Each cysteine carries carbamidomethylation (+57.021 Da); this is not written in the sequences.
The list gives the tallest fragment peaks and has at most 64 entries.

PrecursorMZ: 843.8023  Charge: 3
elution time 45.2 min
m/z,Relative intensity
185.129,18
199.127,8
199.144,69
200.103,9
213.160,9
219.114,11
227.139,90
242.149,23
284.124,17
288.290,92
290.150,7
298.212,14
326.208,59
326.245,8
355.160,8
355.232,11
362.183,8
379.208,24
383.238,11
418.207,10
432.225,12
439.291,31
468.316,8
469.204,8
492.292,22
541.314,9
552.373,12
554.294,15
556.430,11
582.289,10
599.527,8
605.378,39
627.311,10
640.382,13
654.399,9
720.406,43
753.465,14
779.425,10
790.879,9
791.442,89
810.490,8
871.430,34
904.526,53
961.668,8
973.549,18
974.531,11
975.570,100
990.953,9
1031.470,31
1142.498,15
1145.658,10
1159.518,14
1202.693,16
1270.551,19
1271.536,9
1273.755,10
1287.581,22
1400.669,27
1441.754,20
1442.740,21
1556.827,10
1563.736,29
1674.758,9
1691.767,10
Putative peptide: IAGILWVGYPGEAGGIAIADIIFGR [99%]
Modifications: none | Formula: C120H185N29O31 | Calculated monoisotopic mass: 2528.3791 Da | Precursor mass error: +2.3 ppm | Backbone bonds with an ion: 18 of 24 | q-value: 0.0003 | Residues the ladder does not order: I1-A2, P10-A13, F23-R25
Explained peaks:
mz,ion
185.129,b2+
242.149,b3+
284.124,int(PGE)
298.212,int(IAI)
355.160,int(PGEA)
355.232,b4+
362.183,y3-NH3+
379.208,y3+
468.316,b5+
469.204,int(PGEAGG)
492.292,y4+
605.378,y5+
654.399,b6+
720.406,y6+
753.465,b7+
791.442,y7+
810.490,b8+
904.526,y8+
973.549,b9+
975.570,y9+
1145.658,y11+
1202.693,y12+
1441.754,b15+
1556.827,y16+

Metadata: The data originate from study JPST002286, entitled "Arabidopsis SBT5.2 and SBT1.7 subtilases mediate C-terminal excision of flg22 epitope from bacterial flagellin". Sample conditions: organism: Arabidopsis thaliana; strain: Columbia; material: native 2D gel piece of submerged culture medium; genotype: wild type; medium: B5 liquid medium with 1% sucrose; extract: in-gel Lys-C/trypsin digest; in-gel activity: highest active spot. Protein cleavage by trypsin. Note that the data were acquired on Q Exactive with HCD fragmentation.